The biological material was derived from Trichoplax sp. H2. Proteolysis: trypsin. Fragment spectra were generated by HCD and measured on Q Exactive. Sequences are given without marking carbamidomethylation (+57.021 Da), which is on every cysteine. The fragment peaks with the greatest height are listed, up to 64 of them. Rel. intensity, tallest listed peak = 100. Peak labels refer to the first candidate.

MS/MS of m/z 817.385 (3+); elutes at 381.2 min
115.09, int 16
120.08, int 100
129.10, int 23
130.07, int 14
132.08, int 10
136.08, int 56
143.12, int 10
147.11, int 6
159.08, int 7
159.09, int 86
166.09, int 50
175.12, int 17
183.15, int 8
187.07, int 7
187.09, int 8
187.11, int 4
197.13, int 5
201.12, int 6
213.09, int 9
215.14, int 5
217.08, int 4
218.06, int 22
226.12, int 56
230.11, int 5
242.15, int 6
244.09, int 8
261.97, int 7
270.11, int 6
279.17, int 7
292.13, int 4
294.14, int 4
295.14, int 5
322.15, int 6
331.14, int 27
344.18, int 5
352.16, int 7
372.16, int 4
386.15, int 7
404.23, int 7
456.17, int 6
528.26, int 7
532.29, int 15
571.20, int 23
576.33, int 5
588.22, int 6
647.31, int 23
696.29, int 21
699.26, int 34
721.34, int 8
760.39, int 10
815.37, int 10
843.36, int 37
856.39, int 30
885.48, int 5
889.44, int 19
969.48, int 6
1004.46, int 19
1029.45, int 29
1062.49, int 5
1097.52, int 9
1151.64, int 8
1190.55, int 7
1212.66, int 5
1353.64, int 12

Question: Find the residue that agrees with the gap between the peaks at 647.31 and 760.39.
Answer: Gap 113.08: leucine or isoleucine (L/I), residue mass 113.08.

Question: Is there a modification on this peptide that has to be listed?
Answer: The answer is no.

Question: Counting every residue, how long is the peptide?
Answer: Its length is 19 residues.

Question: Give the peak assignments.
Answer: 159.09 [imm(W)]; 136.08 [imm(Y)]; 856.39 [b7+]; 647.31 [y5+]; 1004.46 [y8+]; 889.44 [y7+]; 175.12 [y1+]; 532.29 [y4+]; 760.39 [y6+]; 1097.52 [b9+]; 1190.55 [y9+]; 404.23 [y3+]; 969.48 [b8+]; 372.16 [b6++]

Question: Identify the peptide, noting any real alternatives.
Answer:
  AYHQENLLQYWDELDQTQR 99%

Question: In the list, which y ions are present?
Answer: y1, y3, y4, y5, y6, y7, y8 and y9.

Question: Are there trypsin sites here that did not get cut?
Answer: No, none.

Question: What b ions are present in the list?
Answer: b6, b7, b8 and b9.

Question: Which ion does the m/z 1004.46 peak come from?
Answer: The identity of the m/z 1004.46 peak is y8+: the last 8 residues (DELDQTQR), charge 1+.